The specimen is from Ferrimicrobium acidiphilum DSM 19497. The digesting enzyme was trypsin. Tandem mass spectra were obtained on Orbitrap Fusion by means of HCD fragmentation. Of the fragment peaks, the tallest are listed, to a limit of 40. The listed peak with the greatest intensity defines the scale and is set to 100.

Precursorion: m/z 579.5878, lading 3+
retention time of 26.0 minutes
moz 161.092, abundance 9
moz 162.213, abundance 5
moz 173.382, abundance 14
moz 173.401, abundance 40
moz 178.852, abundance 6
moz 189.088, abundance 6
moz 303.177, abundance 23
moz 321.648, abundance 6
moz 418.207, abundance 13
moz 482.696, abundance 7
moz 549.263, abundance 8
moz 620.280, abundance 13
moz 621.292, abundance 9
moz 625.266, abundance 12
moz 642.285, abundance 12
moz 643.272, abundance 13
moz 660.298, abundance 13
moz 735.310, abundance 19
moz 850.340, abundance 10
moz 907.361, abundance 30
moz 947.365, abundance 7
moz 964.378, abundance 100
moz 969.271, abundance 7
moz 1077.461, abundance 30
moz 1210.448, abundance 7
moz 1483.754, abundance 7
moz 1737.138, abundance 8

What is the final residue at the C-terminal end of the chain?
Arginine, symbol R.

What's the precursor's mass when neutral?
It is 1735.742 Da, since (m/z − 1.00728) × 3 gives that value.

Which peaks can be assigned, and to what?
161.092 a2 | 189.088 b2 | 303.177 y2 | 418.207 y3 | 482.696 y8(2+) | 620.280 y4 | 642.285 b7-H2O | 643.272 b7-NH3 | 660.298 b7 | 735.310 y5 | 850.340 y6 | 907.361 y7 | 947.365 y8-NH3 | 964.378 y8 | 1077.461 y9

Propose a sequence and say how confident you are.
1) STAGNTQLGGDDW(ox)DQR (90%)

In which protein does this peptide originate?
Chaperone protein DnaK (dnaK, A0A0D8FY77), residues 192 to 207.

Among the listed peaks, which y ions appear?
y2, y3, y4, y5, y6, y7, y8 and y9.

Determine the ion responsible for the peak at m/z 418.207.
The annotation at m/z 418.207 is y3, which stands for the last 3 residues (DQR), charge 1+.

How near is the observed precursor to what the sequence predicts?
Compared with the calculated m/z (579.5872), the error amounts to +1.0 ppm.